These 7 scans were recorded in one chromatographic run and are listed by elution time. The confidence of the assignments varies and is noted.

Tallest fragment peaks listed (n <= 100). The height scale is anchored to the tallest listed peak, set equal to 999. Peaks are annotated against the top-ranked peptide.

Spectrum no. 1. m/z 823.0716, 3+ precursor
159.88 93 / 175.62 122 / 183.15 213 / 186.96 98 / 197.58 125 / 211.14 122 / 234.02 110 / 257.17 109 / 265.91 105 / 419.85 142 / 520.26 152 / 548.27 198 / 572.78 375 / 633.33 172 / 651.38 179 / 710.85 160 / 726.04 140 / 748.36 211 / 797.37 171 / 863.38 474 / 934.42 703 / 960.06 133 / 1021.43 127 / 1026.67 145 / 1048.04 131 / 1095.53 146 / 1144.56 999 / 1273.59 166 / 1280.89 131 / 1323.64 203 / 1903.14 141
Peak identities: internal-PL-28 at 183.15, internal-PL at 211.14, b11(2+) at 548.27, y11(2+) at 572.78, y6 at 633.33, b14(2+) at 710.85, y7 at 748.36, y8 at 863.38, y9 at 934.42, b11 at 1095.53, y11 at 1144.56, y12 at 1273.59, b13 at 1323.64
Proposed peptides:
1) PAKTD[Methyl]PADLGDVEPLADDTASQAR (less likely, 10%)
2) PAKTDPAD[Methyl]LGDVEPLADDTASQAR (less likely, 10%)
3) PAKTDPADLGD[Methyl]VEPLADDTASQAR (less likely, 10%)
4) PAK[Methyl]TDPADLGDVEPLADDTASQAR (less likely, 5%)
5) something else (more likely than not, 65%)
Too few site-determining ions to place the modification firmly.

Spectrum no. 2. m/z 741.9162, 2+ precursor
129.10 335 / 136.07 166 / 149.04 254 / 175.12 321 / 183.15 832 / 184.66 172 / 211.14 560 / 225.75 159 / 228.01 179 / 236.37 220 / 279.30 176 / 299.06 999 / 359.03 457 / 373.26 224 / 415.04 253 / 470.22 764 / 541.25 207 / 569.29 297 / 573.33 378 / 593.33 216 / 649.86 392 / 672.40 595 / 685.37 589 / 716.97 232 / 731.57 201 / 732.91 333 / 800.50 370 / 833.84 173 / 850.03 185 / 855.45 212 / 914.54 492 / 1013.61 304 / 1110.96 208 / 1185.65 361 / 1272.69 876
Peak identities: y1 at 175.12, a2 at 183.15, b2 at 211.14, y3 at 373.26, b5 at 470.22, b6 at 569.29, y5 at 573.33, y11(2+) at 593.33, y6 at 672.40, prec-18(2+) at 732.91, y7 at 800.50, y8 at 914.54, y9 at 1013.61, y11 at 1185.65, y12 at 1272.69
Proposed peptides:
1) [Delta:H(2)C(2)]-LASGDVNKVAEVVR (about even, 55%)
2) something else (about even, 45%)

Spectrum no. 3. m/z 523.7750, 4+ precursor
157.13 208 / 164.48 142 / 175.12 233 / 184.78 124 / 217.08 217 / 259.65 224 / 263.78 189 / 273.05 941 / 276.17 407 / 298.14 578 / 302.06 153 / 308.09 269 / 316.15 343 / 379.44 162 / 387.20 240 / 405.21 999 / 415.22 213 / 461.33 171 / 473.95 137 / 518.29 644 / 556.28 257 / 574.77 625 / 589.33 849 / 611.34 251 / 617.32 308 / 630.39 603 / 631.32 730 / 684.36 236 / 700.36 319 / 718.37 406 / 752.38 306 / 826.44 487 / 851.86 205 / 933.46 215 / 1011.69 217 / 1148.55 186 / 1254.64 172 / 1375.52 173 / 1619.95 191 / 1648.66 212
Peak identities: y1 at 175.12, b2 at 217.08, y4(2+) at 259.65, y2 at 276.17, b3-18 at 298.14, b3 at 316.15, y3-18 at 387.20, y3 at 405.21, b4 at 415.22, y4 at 518.29, b11(2+) at 574.77, y5 at 589.33, b12(2+) at 631.32, y6-18 at 700.36, y6 at 718.37, b14(2+) at 752.38, b11 at 1148.55
Proposed peptides:
1) DTVVYPHHGAALIEAIETR (almost certain, 99%)
Modifications: none
Monoisotopic mass: 2091.0749 Da
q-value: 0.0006
Order taken from the database: D1-T2, Y5-A11

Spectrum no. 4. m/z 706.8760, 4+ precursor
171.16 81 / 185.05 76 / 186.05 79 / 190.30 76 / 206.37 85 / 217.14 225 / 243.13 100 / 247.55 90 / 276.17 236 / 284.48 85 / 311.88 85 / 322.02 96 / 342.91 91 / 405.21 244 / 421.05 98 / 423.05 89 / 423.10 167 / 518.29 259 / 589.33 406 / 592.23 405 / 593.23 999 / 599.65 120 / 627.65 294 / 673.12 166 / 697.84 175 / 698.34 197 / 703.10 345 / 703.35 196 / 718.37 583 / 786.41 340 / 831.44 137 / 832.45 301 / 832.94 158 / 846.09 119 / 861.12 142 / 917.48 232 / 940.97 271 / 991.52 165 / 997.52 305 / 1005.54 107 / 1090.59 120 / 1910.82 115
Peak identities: a2 at 217.14, internal-IE at 243.13, y2 at 276.17, y3 at 405.21, y4 at 518.29, y5 at 589.33, b17(3+) at 627.65, y6 at 718.37, y14(2+) at 786.41, y16(2+) at 917.48, b17(2+) at 940.97, b9 at 991.52, b18(2+) at 997.52, b10 at 1090.59
Proposed peptides:
1) MIFKVGDTVVYPHH[Carbamidomethyl]GAALIEAIETR (less likely, 20%)
2) MIFKVGDTVVYPH[Carbamidomethyl]HGAALIEAIETR (less likely, 20%)
3) something else (about even, 60%)
Too few site-determining ions to place the modification firmly.

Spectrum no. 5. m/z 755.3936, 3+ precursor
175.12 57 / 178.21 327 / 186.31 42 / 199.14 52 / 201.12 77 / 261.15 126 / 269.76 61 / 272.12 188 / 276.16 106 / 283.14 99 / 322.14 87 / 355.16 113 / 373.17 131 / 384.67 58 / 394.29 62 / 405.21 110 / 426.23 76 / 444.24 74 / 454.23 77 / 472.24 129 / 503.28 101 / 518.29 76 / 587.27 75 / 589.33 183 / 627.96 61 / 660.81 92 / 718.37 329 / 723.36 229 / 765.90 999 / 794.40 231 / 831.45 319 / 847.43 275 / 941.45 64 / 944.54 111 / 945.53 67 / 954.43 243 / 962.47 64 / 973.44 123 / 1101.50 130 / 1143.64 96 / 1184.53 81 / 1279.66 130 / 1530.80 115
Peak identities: y1 at 175.12, internal-VV at 199.14, internal-TV at 201.12, b3 at 272.12, y2 at 276.16, b4-18 at 355.16, b4 at 373.17, y3 at 405.21, a5 at 444.24, b5-18 at 454.23, b5 at 472.24, y4 at 518.29, internal-PHH[Oxidation]GAA at 587.27, y5 at 589.33, b13(2+) at 660.81, y6 at 718.37, y14(2+) at 765.90, y7 at 831.45, y15(2+) at 847.43, y8 at 944.54, y11 at 1143.64, y12-17 at 1279.66, y14 at 1530.80
Proposed peptides:
1) VGDTVVYPHH[Oxidation]GAALIEAIETR (less likely, 25%)
2) VGDTVVYPH[Oxidation]HGAALIEAIETR (less likely, 25%)
3) VGDTVVYP[Oxidation]HHGAALIEAIETR (less likely, 25%)
4) something else (less likely, 25%)
Too few site-determining ions to place the modification firmly.

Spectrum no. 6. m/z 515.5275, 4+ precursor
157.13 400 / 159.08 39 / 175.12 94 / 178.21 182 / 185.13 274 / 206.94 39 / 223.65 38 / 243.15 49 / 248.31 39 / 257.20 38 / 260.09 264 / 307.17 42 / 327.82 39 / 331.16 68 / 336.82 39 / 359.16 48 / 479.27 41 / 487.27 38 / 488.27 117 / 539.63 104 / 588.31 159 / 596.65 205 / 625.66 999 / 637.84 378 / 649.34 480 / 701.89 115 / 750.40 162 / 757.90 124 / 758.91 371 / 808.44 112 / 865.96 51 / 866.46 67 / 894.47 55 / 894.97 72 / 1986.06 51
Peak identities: a2 at 157.13, internal-AS at 159.08, y1 at 175.12, b2 at 185.13, internal-NK at 243.15, internal-SGD at 260.09, internal-SGDV at 359.16, y7-18(2+) at 479.27, y7(2+) at 488.27, y9(2+) at 588.31, y15(3+) at 596.65, y16(3+) at 625.66, y10(2+) at 637.84, y17(3+) at 649.34, y11(2+) at 701.89, y12-17(2+) at 750.40, y12(2+) at 758.91, y13(2+) at 808.44, y14(2+) at 865.96, y14(2+) 13C at 866.46, y15(2+) at 894.47, y15(2+) 13C at 894.97
Proposed peptides:
1) LASGDVNKVAEVVRDLW[Dioxidation]R (more likely than not, 80%)
2) something else (less likely, 20%)

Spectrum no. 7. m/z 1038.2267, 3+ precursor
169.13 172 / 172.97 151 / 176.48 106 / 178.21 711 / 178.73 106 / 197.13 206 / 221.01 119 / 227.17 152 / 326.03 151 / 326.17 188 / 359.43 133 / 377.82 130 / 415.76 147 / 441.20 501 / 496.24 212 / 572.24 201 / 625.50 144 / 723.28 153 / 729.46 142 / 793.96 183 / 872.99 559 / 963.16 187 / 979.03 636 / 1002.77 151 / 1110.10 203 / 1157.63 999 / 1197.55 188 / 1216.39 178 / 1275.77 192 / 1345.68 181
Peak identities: b2 at 227.17, internal-PVE at 326.17, internal-PVED at 441.20, internal-PVEDM at 572.24, y14(2+) at 793.96, y16(2+) at 872.99, y18(2+) at 979.03, y21(2+) at 1157.63, y11 at 1275.77
Proposed peptides:
1) ILPVEDMPFLPDGTPVDIILNTHGVPRR picked at isotope +1 (about even, 60%)
2) something else (about even, 40%)

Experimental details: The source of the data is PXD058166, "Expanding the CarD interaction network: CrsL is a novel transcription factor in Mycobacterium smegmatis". Source species: Mycolicibacterium smegmatis. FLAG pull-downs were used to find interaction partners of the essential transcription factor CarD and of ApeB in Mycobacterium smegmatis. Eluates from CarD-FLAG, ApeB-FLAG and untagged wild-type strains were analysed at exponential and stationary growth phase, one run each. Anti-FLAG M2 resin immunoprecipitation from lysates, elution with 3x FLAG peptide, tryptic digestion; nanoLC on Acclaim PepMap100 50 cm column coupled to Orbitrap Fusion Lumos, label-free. Conditions of this sample: material: cells; genotype: CarD-FLAG; treatment: anhydrotetracycline induction; dose: 1 ng/mL anhydrotetracycline; time: stationary phase (24 h); medium: Middlebrook 7H9 with 0.2% glycerol and 0.05% Tween 80; extract: anti-FLAG immunoprecipitation eluate. The sample was digested using trypsin. The instrument in this experiment was Orbitrap Fusion Lumos; ions were fragmented by HCD.